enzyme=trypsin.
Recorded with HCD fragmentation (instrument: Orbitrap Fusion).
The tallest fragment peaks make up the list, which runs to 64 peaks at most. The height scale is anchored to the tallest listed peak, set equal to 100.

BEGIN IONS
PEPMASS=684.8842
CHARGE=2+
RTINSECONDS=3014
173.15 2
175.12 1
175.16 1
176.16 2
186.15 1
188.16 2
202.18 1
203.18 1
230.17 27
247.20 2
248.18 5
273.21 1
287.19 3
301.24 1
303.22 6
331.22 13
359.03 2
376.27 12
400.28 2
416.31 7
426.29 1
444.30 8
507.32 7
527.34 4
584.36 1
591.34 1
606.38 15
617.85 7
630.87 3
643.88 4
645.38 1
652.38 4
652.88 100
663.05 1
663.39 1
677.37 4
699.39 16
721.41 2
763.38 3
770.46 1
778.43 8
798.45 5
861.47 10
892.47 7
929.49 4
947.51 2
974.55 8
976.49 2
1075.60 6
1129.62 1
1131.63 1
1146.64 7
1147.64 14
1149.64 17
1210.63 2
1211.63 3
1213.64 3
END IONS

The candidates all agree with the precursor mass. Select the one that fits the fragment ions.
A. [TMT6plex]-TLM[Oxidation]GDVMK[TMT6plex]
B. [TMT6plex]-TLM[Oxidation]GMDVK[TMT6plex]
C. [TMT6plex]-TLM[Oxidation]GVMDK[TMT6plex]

[TMT6plex]-TLM[Oxidation]GDVMK[TMT6plex] (A). The number of matched b and y ions is 9 for A, 6 for B and 6 for C.

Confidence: almost certain, 99%
Peak labels:
mz,ion
230.17,intact tag
303.22,a1
331.22,b1
376.27,y1
416.31,a2
426.29,b2-H2O
444.30,b2
507.32,y2
527.34,b3-CH4SO
584.36,b4-CH4SO
591.34,b3
606.38,y3
652.88,prec-CH4SO(2+)
699.39,b5-CH4SO
721.41,y4
763.38,b5
778.43,y5
798.45,b6-CH4SO
861.47,y6-CH4SO
929.49,b7-CH4SO
974.55,y7-CH4SO